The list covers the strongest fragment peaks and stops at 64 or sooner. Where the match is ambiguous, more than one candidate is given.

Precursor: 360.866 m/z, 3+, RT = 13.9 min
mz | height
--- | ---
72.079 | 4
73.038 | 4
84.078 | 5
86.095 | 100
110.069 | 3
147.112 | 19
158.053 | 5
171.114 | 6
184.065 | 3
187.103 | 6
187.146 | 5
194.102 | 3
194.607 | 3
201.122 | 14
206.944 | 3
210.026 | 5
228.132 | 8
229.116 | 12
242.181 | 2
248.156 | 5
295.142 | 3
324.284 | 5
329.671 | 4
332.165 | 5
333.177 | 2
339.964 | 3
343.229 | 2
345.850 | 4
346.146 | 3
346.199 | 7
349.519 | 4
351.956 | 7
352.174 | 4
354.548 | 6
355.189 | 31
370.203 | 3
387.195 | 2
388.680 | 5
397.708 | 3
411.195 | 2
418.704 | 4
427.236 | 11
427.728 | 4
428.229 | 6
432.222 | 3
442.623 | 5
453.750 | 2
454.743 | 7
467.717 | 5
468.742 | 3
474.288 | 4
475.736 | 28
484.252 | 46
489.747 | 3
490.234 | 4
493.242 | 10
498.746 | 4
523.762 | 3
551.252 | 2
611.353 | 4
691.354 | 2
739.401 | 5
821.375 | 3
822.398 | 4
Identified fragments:
147.11 → y1
474.29 → y4
611.35 → y5
739.40 → y6
370.20 → y6²⁺
427.24 → y7²⁺
484.25 → y8²⁺
228.13 → b2
821.38 → b7
411.20 → b7²⁺
475.74 → y8-NH3²⁺
295.14 → b5-H2O²⁺
355.19 → parent-NH3³⁺
72.08 → immonium V
86.10 → immonium L/I
110.07 → immonium H
Candidates, best first:
1. LNNQHDVLK (0.99)
Mods: none; Elemental formula: C46H77N15O15; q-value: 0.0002

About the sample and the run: Organism: Morus alba. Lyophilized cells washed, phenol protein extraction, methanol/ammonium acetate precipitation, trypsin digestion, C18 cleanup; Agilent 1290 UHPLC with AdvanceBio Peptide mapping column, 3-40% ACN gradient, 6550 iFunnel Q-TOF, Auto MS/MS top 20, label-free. Sample details: material: suspension culture cells; extract: total protein, phenol extraction, tryptic digest; time: 48 h. Proteins were digested with trypsin. Instrument and fragmentation method: 6550 iFunnel Q-TOF LC/MS, CID.